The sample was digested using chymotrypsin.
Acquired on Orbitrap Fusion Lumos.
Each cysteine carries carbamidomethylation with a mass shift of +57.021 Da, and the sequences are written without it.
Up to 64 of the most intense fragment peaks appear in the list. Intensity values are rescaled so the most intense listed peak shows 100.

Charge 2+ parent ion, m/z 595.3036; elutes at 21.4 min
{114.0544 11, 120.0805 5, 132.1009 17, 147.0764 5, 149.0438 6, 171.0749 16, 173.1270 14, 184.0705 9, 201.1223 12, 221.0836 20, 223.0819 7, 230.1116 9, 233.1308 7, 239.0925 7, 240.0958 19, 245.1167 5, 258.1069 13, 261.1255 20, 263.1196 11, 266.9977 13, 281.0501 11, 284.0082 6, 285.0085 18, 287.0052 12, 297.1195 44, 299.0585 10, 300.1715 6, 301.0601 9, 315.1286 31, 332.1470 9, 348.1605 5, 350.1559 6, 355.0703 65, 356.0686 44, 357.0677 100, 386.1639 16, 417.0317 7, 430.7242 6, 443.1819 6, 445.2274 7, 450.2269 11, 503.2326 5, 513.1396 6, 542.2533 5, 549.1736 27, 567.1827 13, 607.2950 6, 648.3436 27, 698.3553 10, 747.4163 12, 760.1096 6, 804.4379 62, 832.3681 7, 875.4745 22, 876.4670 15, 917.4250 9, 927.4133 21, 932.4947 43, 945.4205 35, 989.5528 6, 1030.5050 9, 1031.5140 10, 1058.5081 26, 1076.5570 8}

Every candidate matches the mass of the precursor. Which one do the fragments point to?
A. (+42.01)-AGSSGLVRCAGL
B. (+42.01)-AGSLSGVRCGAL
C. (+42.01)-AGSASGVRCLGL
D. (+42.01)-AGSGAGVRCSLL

Choose D, (+42.01)-AGSGAGVRCSLL. Tally of matched b and y ions: 7 for A, 7 for B, 7 for C and 17 for D.

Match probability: 99%
Marked peaks: 114.0544 b1, 132.1009 y1, 171.0749 b2, 173.1270 int(SL-CO), 201.1223 int(SL), 230.1116 a3, 240.0958 b3-H2O, 258.1069 b3, 297.1195 b4-H2O, 315.1286 b4, 386.1639 b5, 443.1819 b6, 542.2533 b7, 648.3436 y5, 698.3553 b8, 747.4163 y6, 804.4379 y7, 875.4745 y8, 917.4250 a10, 927.4133 b10-H2O, 932.4947 y9, 945.4205 b10, 1030.5050 a11, 1031.5140 a11 M+1, 1058.5081 b11, 1076.5570 y11